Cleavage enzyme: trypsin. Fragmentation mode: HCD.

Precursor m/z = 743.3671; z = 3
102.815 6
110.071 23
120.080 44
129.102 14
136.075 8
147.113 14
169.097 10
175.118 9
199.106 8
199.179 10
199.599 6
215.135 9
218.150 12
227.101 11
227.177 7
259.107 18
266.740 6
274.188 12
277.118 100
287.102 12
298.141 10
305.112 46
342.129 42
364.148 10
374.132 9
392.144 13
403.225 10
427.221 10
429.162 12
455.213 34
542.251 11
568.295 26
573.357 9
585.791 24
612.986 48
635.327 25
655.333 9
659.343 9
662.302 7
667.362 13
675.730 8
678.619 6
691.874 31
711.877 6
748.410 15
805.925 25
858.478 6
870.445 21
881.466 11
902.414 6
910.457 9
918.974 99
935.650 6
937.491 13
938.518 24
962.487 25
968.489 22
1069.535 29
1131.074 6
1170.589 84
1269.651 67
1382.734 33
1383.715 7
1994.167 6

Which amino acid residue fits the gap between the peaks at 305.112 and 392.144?
Gap: 87.032 | Match: serine (S) | Residue mass: 87.032

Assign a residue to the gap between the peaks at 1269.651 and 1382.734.
A gap of 113.083 fits leucine or isoleucine (L/I), residue mass 113.084.

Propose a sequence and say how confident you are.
{"[Acetyl]-DFSPEDIIVTTSNNHIEVR": "almost certain"}

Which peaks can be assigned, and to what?
H immonium at 110.071, F immonium at 120.080, y1+ at 175.118, int(PE-CO) at 199.106, int(II-CO) at 199.179, int(PE) at 227.101, int(II) at 227.177, y2+ at 274.188, a2+ at 277.118, b2-H2O+ at 287.102, b2+ at 305.112, int(PED) at 342.129, a3+ at 364.148, b3-H2O+ at 374.132, b3+ at 392.144, y3+ at 403.225, int(SPED) at 429.162, int(PEDI) at 455.213, int(PEDII) at 568.295, y10++ at 585.791, y16+++ at 612.986, y11++ at 635.327, int(PEDIIV) at 667.362, y12++ at 691.874, y13++ at 748.410, y14++ at 805.925, y15++ at 870.445, y7+ at 881.466, y16-NH3++ at 910.457, y16++ at 918.974, y17++ at 962.487, y8+ at 968.489, y9+ at 1069.535, y10+ at 1170.589, y11+ at 1269.651, y12+ at 1382.734